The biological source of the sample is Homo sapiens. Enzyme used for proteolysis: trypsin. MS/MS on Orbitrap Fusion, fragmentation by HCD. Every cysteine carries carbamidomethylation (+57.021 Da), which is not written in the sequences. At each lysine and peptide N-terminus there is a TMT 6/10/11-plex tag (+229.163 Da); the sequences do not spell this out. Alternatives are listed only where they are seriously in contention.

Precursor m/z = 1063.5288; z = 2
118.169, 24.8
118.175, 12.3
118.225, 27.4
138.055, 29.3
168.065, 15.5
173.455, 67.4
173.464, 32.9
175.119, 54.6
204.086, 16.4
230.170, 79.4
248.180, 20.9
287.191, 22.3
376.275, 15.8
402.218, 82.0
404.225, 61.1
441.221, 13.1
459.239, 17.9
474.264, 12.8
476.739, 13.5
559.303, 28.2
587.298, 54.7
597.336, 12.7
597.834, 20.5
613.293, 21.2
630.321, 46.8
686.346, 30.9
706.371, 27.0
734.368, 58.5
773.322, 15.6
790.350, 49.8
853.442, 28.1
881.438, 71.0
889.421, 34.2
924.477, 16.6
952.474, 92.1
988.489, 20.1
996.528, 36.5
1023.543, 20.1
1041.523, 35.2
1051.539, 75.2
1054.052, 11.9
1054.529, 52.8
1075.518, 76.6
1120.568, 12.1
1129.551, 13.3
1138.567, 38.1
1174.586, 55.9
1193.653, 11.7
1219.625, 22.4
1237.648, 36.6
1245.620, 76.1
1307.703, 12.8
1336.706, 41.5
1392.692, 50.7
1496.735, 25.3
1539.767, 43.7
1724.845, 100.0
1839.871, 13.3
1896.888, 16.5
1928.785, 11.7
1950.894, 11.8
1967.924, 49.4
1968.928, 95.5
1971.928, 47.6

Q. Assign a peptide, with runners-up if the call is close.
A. GDGQFFAVSVVCPETGAR - 0.99

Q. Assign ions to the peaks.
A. {"175.119": "y1 +R", "404.225": "y4 +TGA", "630.321": "y6 +PE", "790.350": "y7 +C", "889.421": "y8 +V", "988.489": "y9 +V", "1075.518": "y10 +S", "1174.586": "y11 +V", "1245.620": "y12 +A", "1392.692": "y13 +F", "1539.767": "y14 +F", "1724.845": "y16 +GQ", "1839.871": "y17 +D", "287.191": "b1 +G", "402.218": "b2 +D", "459.239": "b3 +G", "587.298": "b4 +Q", "734.368": "b5 +F", "881.438": "b6 +F", "952.474": "b7 +A", "1051.539": "b8 +V", "1138.567": "b9 +S", "1237.648": "b10 +V", "1336.706": "b11 +V", "1496.735": "b12 +C", "613.293": "y6-NH3", "773.322": "y7-NH3", "1120.568": "b9-H2O", "1219.625": "b10-H2O", "559.303": "a4", "706.371": "a5", "853.442": "a6", "924.477": "a7", "1023.543": "a8", "1054.529": "precursor-H2O 2+", "230.170": "whole tag"}

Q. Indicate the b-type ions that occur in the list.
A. b1, b2, b3, b4, b5, b6, b7, b8, b9, b10, b11 and b12.